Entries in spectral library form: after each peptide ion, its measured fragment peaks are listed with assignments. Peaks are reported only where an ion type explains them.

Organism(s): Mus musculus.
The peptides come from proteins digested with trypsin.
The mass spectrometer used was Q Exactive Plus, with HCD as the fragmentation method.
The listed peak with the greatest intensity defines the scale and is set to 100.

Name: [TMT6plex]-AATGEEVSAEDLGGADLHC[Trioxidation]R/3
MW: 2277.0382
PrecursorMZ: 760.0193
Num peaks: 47
102.055 22 imm(E)
110.072 9 imm(H)
158.092 5 y(1)-NH3
159.076 18 TG internal
169.097 8 VS-H2O internal
173.092 5 AT internal
175.119 97 y(1)
187.071 8 GE internal
187.108 3 VS internal
201.087 10 AE internal
201.123 11 EV-CO internal
211.108 4 EV-H2O internal
227.066 5 ED-H2O internal
229.118 3 EV internal
230.170 11 cleaved tag
245.077 9 ED internal
273.212 4 a(1)
288.119 8 TGE internal
298.104 5 GEE-H2O internal
301.207 10 b(1)
316.114 12 GEE internal
326.113 60 y(2)
346.145 3 y(5) 2+
372.244 14 b(2)
403.146 10 SAED internal
410.174 4 y(7) 2+
438.685 5 y(8) 2+
463.172 45 y(3)
473.292 18 b(3)
530.314 18 b(4)
576.256 23 y(4)
631.361 10 a(5)
659.356 57 b(5)
691.282 16 y(5)
762.319 5 y(6)
770.387 3 b(6)-H2O
788.398 100 b(6)
819.340 11 y(7)
858.351 4 y(8)-H2O
859.472 5 a(7)
876.362 23 y(8)
887.466 26 b(7)
956.488 10 b(8)-H2O
974.498 11 b(8)
989.446 5 y(9)
1174.579 3 b(10)
1289.608 9 b(11)
Est. probability: 90%

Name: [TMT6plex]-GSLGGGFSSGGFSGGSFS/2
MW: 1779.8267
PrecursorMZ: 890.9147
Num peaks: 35
117.066 2 SG-CO internal
120.080 100 imm(F)
145.060 9 SG internal
184.071 3 SGG-H2O internal
202.081 10 SGG internal
230.169 11 cleaved tag
235.106 15 y(2)-H2O
253.117 14 y(2)
274.117 6 GFS-H2O internal
287.190 4 b(1)
289.113 6 SSGG internal
292.127 3 GFS internal
322.138 5 y(3)-H2O
346.227 3 a(2)
349.149 5 GGFS internal
374.222 11 b(2)
436.180 5 y(5)-H2O
459.310 6 a(3)
487.305 12 b(3)
544.326 9 b(4)
601.348 8 b(5)
630.374 3 a(6)
658.369 26 b(6)
777.441 17 a(7)
805.435 21 b(7)
874.457 3 b(8)-H2O
951.504 4 a(9)
961.488 3 b(9)-H2O
979.499 8 b(9)
1036.517 7 b(10)
1065.545 3 a(11)
1093.541 20 b(11)
1212.615 7 a(12)
1240.612 5 b(12)
1327.641 2 b(13)
Est. probability: 99%